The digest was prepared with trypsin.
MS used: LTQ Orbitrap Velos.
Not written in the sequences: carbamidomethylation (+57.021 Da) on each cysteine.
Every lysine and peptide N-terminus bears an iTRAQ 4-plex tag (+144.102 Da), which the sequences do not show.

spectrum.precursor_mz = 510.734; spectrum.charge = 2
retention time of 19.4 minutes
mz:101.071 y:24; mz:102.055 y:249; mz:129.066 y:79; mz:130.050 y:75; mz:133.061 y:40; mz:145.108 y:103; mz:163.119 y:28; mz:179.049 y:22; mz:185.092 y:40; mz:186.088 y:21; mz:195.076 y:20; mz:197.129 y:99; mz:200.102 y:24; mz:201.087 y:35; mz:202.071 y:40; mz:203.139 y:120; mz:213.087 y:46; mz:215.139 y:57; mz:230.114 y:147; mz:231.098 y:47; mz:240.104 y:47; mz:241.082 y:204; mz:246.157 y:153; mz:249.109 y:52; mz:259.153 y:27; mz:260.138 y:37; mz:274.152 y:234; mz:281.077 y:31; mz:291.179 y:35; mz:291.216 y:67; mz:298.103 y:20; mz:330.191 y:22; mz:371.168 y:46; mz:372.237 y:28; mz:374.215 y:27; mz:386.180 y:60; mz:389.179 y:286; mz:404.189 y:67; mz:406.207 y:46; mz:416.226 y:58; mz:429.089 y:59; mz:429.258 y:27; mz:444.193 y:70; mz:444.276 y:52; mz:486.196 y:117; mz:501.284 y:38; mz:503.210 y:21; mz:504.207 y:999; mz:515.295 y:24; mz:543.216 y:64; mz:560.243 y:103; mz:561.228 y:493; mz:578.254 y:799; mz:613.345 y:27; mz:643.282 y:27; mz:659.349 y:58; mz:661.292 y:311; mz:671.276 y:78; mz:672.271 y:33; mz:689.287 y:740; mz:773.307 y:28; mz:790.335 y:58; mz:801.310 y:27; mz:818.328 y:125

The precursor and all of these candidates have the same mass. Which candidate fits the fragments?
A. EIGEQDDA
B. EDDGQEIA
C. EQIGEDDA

Selected: B, EDDGQEIA. Matched b and y ion counts: 1 for A, 7 for B and 2 for C.

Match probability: 0.99
Peak labels: 101.071 = imm Q, 102.055 = imm E, 186.088 = GQ internal, 203.139 = y2, 246.157 = a1, 274.152 = b1, 371.168 = b2-H2O, 389.179 = b2, 486.196 = b3-H2O, 504.207 = b3, 543.216 = b4-H2O, 561.228 = b4, 661.292 = a5, 671.276 = b5-H2O, 689.287 = b5, 790.335 = a6, 801.310 = b6-NH3, 818.328 = b6